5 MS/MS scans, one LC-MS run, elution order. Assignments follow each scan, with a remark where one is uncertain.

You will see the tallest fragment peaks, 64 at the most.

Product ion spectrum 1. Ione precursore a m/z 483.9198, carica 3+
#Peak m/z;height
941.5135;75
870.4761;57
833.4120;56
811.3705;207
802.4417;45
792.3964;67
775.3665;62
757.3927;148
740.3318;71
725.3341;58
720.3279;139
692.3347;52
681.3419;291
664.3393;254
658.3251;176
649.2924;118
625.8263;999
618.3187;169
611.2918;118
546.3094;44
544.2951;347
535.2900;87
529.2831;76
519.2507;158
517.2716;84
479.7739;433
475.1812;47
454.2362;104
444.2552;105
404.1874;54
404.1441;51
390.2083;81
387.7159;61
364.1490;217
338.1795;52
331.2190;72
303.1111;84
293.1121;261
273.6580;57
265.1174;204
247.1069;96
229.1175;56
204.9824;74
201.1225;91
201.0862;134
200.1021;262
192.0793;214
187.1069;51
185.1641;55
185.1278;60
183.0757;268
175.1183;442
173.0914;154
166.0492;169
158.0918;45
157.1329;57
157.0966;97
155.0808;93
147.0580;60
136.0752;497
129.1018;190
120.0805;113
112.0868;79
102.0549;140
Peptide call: AQYEALVETNRR
Estimated confidence: very high, 99%
Modified residues: none; Molecular formula: C61H100N20O21; Precursor error: +0.3 ppm; Bonds covered: 9 of 11
Fragment annotation: 175.12 = y1, 331.22 = y2, 546.31 = y4, 273.66 = y4(2+), 338.18 = y5(2+), 387.72 = y6(2+), 444.26 = y7(2+), 479.77 = y8(2+), 544.30 = y9(2+), 625.83 = y10(2+), 200.10 = b2, 158.09 = y1-NH3, 529.28 = y4-NH3, 870.48 = y7-NH3, 941.51 = y8-NH3, 535.29 = y9-H2O(2+), 681.34 = y11-NH3(2+), 183.08 = b2-NH3, 475.18 = b4-NH3, 757.39 = b7-H2O, 157.13 = int AL-CO, 173.09 = int EA-CO, 185.13 = int AL, 201.09 = int EA, 201.12 = int VE-CO, 229.12 = int VE, 265.12 = int YE-CO, 293.11 = int YE, 364.15 = int YEA, 102.05 = imm. E, 112.09 = imm. R-NH3, 136.08 = imm. Y

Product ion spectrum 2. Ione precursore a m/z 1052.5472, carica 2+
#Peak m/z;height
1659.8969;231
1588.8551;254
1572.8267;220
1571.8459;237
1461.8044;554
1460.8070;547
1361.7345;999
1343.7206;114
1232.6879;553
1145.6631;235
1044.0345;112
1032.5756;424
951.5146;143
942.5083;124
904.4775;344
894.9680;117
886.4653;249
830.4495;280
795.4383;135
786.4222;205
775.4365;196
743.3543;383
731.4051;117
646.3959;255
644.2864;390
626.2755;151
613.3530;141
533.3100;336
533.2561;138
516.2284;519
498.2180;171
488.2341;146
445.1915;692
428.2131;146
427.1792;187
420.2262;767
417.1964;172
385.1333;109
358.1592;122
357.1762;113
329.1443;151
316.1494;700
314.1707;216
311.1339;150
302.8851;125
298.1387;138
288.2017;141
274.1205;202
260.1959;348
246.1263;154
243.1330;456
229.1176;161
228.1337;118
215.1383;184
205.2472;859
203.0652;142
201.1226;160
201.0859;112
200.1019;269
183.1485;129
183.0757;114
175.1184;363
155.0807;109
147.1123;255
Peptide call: SDLEAQVESLKEELLC(+57.02)LK
Estimated confidence: low, 50%
Could also be: SDLEAQVESLKEELIC(+57.02)LK, low, 50%
Fragment annotation under the best match: 147.11 = y1, 260.20 = y2, 420.23 = y3, 533.31 = y4, 646.40 = y5, 775.44 = y6, 904.48 = y7, 1032.58 = y8, 1145.66 = y9, 1232.69 = y10, 1361.73 = y11, 1460.81 = y12, 1588.86 = y13, 1659.90 = y14, 830.45 = y14(2+), 894.97 = y15(2+), 951.51 = y16(2+), 203.07 = b2, 316.15 = b3, 445.19 = b4, 516.23 = b5, 644.29 = b6, 743.35 = b7, 886.47 = y7-H2O, 1343.72 = y11-H2O, 786.42 = y13-NH3(2+), 942.51 = y16-H2O(2+), 298.14 = b3-H2O, 427.18 = b4-H2O, 498.22 = b5-H2O, 626.28 = b6-H2O, 417.20 = a4, 488.23 = a5, 1044.03 = prec-NH3(2+), 183.08 = int EA-H2O, 200.10 = int AQ, 201.09 = int EA, 201.12 = int SL, 215.14 = int LE-CO, 228.13 = int QV, 229.12 = int DL, 243.13 = int LE, 246.13 = int LC(+57.02)-CO, 274.12 = int LC(+57.02), 311.13 = int EAQ-H2O, 314.17 = int LEA, 329.14 = int EAQ, 357.18 = int QVE, 358.16 = int DLE, 428.21 = int EAQV, 1461.80 = y12 iso1

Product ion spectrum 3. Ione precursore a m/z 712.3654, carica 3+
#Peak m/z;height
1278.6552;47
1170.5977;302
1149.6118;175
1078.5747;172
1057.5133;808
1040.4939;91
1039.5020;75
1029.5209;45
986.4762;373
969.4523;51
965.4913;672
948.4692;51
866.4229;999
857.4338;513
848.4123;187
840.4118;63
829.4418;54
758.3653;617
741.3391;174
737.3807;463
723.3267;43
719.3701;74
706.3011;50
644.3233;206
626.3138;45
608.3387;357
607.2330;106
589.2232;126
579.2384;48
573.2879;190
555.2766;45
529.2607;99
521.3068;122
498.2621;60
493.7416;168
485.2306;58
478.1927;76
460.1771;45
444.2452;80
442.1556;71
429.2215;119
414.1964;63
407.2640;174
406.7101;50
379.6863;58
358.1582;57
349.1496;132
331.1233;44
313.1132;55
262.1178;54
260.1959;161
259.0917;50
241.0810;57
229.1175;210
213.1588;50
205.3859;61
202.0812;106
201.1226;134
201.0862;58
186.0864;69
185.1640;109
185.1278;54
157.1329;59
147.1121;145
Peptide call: KSDLEANVEALVEESNFLK
Estimated confidence: very high, 99%
Modified residues: none; Molecular formula: C93H151N23O34; Precursor error: -2.3 ppm; Bonds covered: 15 of 18
Fragment annotation: 147.11 = y1, 260.20 = y2, 407.26 = y3, 521.31 = y4, 608.34 = y5, 737.38 = y6, 866.42 = y7, 965.49 = y8, 1078.57 = y9, 1149.61 = y10, 1278.66 = y11, 444.25 = b4, 573.29 = b5, 644.32 = b6, 758.37 = b7, 379.69 = b7(2+), 857.43 = b8, 429.22 = b8(2+), 986.48 = b9, 493.74 = b9(2+), 1057.51 = b10, 529.26 = b10(2+), 1170.60 = b11, 719.37 = y6-H2O, 848.41 = y7-H2O, 948.47 = y8-NH3, 555.28 = b5-H2O, 626.31 = b6-H2O, 741.34 = b7-NH3, 840.41 = b8-NH3, 969.45 = b9-NH3, 485.23 = b9-NH3(2+), 1039.50 = b10-H2O, 1040.49 = b10-NH3, 829.44 = a8, 1029.52 = a10, 157.13 = int AL-CO, 185.13 = int AL, 185.16 = int LV-CO, 186.09 = int AN, 201.09 = int EA, 201.12 = int DL-CO, 202.08 = int SN, 213.16 = int LV, 229.12 = int DL, 241.08 = int EE-H2O, 259.09 = int EE, 262.12 = int NF, 313.11 = int ESN-H2O, 331.12 = int ESN, 349.15 = int SNF, 358.16 = int DLE, 414.20 = int EANV, 478.19 = int ESNF

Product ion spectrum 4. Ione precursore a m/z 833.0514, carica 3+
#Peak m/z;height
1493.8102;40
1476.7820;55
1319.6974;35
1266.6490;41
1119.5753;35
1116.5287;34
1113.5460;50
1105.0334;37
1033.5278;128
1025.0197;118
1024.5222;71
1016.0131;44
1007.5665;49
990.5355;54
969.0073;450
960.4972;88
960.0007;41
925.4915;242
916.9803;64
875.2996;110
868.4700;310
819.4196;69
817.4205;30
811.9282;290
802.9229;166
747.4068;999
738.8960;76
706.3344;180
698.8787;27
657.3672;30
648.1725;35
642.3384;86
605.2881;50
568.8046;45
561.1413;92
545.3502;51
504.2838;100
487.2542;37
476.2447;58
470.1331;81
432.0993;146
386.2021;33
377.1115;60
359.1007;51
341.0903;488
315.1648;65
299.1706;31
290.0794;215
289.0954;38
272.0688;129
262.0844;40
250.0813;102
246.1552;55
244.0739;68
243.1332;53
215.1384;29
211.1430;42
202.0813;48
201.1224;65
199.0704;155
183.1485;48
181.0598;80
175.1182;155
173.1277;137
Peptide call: (-17.03)-QC(+57.02)C(+57.02)ESNLEPLFEGYIETLRR
Estimated confidence: very high, 99%
Modified residues: cyclisation to pyroglutamate on the N-terminus, carbamidomethylation on C2 and carbamidomethylation on C3; Molecular formula: C107H165N29O36S2; Precursor error: -3.6 ppm; Bonds covered: 13 of 19
Fragment annotation: 175.12 = y1, 545.35 = y4, 1007.57 = y8, 504.28 = y8(2+), 568.80 = y9(2+), 642.34 = y10(2+), 698.88 = y11(2+), 1493.81 = y12, 747.41 = y12(2+), 811.93 = y13(2+), 868.47 = y14(2+), 925.49 = y15(2+), 969.01 = y16(2+), 1033.53 = y17(2+), 1113.55 = y18(2+), 272.07 = b2, 432.10 = b3, 561.14 = b4, 648.17 = b5, 875.30 = b7, 657.37 = y5-NH3, 990.54 = y8-NH3, 1119.58 = y9-NH3, 1266.65 = y10-NH3, 1476.78 = y12-NH3, 738.90 = y12-NH3(2+), 802.92 = y13-H2O(2+), 916.98 = y15-NH3(2+), 960.00 = y16-H2O(2+), 960.50 = y16-NH3(2+), 1024.52 = y17-H2O(2+), 1025.02 = y17-NH3(2+), 1105.03 = y18-NH3(2+), 244.07 = a2, 183.15 = int PL-CO, 202.08 = int SN, 211.14 = int PL, 215.14 = int TL, 243.13 = int LE, 262.08 = int C(+57.02)E-CO, 290.08 = int C(+57.02)E, 315.16 = int SNL, 359.10 = int C(+57.02)ES-H2O, 377.11 = int C(+57.02)ES, 487.25 = int EPLF

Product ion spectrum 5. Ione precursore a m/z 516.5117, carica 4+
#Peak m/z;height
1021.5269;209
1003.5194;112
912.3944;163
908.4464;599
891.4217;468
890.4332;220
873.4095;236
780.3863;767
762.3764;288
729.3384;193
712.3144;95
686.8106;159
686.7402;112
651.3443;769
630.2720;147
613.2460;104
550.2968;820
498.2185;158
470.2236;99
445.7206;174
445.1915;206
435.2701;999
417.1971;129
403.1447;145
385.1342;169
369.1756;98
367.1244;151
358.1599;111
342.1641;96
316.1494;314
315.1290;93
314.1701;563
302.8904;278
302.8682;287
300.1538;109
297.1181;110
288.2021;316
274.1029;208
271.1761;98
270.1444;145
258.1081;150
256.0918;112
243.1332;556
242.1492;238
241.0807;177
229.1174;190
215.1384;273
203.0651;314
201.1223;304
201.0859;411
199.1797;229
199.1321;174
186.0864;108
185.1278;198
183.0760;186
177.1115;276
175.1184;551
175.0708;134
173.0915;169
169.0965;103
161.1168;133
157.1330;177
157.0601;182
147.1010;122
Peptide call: SDLEANVEALIQETDFLR
Estimated confidence: very high, 99%
Modified residues: none; Molecular formula: C89H143N23O33; Precursor error: -2.0 ppm; Bonds covered: 13 of 17
Fragment annotation: 175.12 = y1, 288.20 = y2, 435.27 = y3, 550.30 = y4, 651.34 = y5, 780.39 = y6, 908.45 = y7, 1021.53 = y8, 203.07 = b2, 316.15 = b3, 445.19 = b4, 630.27 = b6, 729.34 = b7, 271.18 = y2-NH3, 762.38 = y6-H2O, 890.43 = y7-H2O, 891.42 = y7-NH3, 445.72 = y7-H2O(2+), 1003.52 = y8-H2O, 498.22 = b5-H2O, 613.25 = b6-NH3, 712.31 = b7-NH3, 912.39 = b9-NH3, 175.07 = a2, 417.20 = a4, 157.13 = int AL-CO, 173.09 = int EA-CO, 183.08 = int EA-H2O, 185.13 = int AL, 186.09 = int AN, 201.09 = int EA, 201.12 = int DL-CO, 215.14 = int LE-CO, 229.12 = int DL, 242.15 = int IQ, 243.13 = int LE, 258.11 = int QE, 297.12 = int EAN-H2O, 300.15 = int VEA, 314.17 = int LEA, 315.13 = int EAN, 358.16 = int DLE

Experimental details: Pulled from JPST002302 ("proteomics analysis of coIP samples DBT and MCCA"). The origin of the sample is Mus musculus. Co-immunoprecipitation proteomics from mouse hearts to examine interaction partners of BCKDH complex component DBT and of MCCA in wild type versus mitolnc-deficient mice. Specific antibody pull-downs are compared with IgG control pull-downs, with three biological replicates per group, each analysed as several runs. Digestion enzyme: trypsin. The measurements used Q Exactive as the mass spectrometer and HCD for fragmentation.